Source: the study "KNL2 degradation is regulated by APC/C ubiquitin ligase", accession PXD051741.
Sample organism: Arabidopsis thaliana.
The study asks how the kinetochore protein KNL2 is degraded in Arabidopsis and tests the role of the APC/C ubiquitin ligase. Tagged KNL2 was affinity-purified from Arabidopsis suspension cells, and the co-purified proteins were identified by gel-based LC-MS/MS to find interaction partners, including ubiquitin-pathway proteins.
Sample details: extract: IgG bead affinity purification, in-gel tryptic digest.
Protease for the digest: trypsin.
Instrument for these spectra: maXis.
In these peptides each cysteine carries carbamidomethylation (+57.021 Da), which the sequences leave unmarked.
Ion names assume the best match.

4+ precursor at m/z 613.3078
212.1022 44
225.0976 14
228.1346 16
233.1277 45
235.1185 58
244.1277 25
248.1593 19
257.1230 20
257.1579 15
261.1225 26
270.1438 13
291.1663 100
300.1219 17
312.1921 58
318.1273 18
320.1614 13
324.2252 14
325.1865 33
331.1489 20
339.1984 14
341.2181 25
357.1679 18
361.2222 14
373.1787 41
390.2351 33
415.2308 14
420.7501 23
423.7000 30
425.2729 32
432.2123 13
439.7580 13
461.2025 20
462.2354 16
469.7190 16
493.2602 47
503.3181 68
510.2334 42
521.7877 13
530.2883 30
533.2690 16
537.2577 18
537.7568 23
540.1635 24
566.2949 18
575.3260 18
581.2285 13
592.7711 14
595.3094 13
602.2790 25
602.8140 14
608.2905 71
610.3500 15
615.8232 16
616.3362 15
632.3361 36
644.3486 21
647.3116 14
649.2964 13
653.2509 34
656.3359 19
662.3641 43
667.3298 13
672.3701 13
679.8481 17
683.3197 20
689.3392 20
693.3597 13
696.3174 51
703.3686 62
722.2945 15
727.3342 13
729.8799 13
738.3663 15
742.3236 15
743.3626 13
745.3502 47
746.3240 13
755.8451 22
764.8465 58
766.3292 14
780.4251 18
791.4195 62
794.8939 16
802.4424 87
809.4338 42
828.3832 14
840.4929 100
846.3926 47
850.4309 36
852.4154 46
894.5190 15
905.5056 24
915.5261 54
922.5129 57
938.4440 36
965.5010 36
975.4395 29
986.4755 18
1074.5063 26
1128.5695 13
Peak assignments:
248.1593	y2 +TK
493.2602	y5 +GST
608.2905	y6 +D
745.3502	y7 +H
373.1787	y7^2
846.3926	y8 +T
423.7000	y8^2
975.4395	y9 +E
1074.5063	y10 +V
537.7568	y10^2
602.2790	y11^2 +E
696.3174	y13^2 +ST
764.8465	y14^2 +H
510.2334	y14^3
938.4440	y17^2 +SFL
235.1185	b2 +HP
575.3260	b5 +NIL
662.3641	b6 +S
809.4338	b7 +F
922.5129	b8 +L
530.2883	b9^2 +H
727.3342	y7-18
828.3832	y8-18
755.8451	y14-18^2
986.4755	y18-17^2
331.1489	b3-18
644.3486	b6-18
791.4195	b7-18
615.8232	b11-17^2
679.8481	b12-18^2
729.8799	b13-17^2
894.5190	a8
318.1273	internal-STE
325.1865	internal-PNI
341.2181	internal-NIL
672.3701	internal-PNILSF
Call: HPNILSFLHSTEVETHDGSTTK
Confidence: very likely, 90%
Runners-up: none close
PTMs: none | Elemental formula: C106H164N30O37 | Calculated monoisotopic mass: 2449.1874 Da | Precursor mass error: +6.0 ppm | Bond coverage: 14 of 21 | Measured neutral mass: 2449.202 Da | Order taken from the database: H1-P2, N3-L5, S10-T11, G18-T20, T21-K22